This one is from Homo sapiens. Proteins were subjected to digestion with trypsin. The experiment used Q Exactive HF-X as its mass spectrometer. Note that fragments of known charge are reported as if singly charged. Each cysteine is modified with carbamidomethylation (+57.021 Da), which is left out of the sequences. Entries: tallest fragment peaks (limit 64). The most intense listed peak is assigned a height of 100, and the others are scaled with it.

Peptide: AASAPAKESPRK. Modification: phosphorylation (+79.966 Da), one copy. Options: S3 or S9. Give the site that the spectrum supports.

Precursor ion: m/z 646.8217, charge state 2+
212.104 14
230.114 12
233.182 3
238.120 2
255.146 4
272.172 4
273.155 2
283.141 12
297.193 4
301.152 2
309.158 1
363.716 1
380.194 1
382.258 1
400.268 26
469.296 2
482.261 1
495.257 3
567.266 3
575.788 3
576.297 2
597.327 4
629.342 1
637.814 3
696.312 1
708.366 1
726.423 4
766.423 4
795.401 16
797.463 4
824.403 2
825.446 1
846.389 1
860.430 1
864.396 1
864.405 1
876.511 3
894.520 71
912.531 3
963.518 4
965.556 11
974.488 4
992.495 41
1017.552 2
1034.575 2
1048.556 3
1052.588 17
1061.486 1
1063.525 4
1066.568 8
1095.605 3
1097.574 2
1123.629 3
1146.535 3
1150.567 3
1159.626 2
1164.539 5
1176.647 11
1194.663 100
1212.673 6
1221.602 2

Ion(s) b3+ at 230.114, y8+ at 992.495 and y9+ at 1063.525: match for S9, no match for S3. Answer: S9 (AASAPAKES(ph)PRK).

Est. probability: 0.99
Peak assignments: 400.268 y3+ +PRK, 567.266 y4+ +S(ph), 696.312 y5+ +E, 824.403 y6+ +K, 992.495 y8+ +PA, 1063.525 y9+ +A, 1150.567 y10+ +S, 575.788 y10++, 1221.602 y11+ +A, 230.114 b3+ +AAS, 301.152 b4+ +A, 1146.535 b11+, 382.258 y3-H2O+, 726.423 y6-H3PO4+, 363.716 y6-H3PO4++, 797.463 y7-H3PO4+, 894.520 y8-H3PO4+, 974.488 y8-H2O+, 965.556 y9-H3PO4+, 1052.588 y10-H3PO4+, 1123.629 y11-H3PO4+, 212.104 b3-H2O+, 283.141 b4-H2O+, 380.194 b5-H2O+, 708.366 b8-H2O+, 795.401 b9-H3PO4+, 1048.556 b11-H3PO4+, 273.155 a4+, 637.814 parent-H2O++, 297.193 PAK internal